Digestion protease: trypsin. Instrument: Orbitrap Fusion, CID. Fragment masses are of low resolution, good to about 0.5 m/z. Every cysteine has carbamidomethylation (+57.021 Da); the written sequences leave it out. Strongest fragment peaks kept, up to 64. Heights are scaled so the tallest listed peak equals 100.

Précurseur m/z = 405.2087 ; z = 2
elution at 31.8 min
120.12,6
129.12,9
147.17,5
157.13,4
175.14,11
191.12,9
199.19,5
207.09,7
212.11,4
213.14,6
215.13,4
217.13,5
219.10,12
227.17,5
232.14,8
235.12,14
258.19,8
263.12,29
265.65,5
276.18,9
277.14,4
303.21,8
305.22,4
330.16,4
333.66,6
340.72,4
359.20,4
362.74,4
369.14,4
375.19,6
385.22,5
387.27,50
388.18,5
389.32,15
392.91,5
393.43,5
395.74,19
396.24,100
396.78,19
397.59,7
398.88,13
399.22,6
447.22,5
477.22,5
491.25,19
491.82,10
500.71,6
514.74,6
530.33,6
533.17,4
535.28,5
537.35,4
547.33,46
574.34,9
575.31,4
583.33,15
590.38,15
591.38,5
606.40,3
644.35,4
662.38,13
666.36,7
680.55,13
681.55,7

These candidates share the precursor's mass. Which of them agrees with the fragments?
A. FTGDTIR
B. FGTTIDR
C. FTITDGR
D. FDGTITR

Best fit: D
Matching the b and y ions to the spectrum gives 3 for A, 3 for B, 3 for C and 6 for D.

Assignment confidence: high, 98%
Fragment matches: y1-H2O = 157.13; y1 = 175.14; a2 = 235.12; y2-H2O = 258.19; b2 = 263.12; y2 = 276.18; y3 = 389.32; p-H2O++ = 396.24; y5-NH3 = 530.33; y5 = 547.33; y6-H2O = 644.35; y6 = 662.38